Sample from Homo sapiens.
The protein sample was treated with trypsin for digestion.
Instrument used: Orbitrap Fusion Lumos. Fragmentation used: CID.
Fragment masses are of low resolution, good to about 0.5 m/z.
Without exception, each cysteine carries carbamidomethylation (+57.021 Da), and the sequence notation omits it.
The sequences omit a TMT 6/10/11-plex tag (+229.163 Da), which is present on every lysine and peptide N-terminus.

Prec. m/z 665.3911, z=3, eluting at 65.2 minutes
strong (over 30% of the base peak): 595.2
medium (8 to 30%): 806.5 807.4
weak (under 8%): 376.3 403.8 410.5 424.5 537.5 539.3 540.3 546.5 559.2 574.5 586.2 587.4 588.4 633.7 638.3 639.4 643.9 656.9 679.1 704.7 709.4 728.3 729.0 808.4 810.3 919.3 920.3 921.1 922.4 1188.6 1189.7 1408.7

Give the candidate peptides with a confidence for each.
#1 KPYPEDPAVYK	0.99

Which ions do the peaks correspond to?
y_1 (376.3); y_2 (539.3); y_3 (638.3); y_4 (709.4); y_5 (806.5); b_1 (587.4); b_3++ (424.5); b_5++ (537.5); b_6 (1188.6); b_6++ (595.2); b_8++ (679.1); b_1 isotope (588.4)

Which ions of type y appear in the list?
y1, y2, y3, y4 and y5.

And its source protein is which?
CCR4-NOT transcription complex subunit 4 (CNOT4, O95628), residues 58 to 68.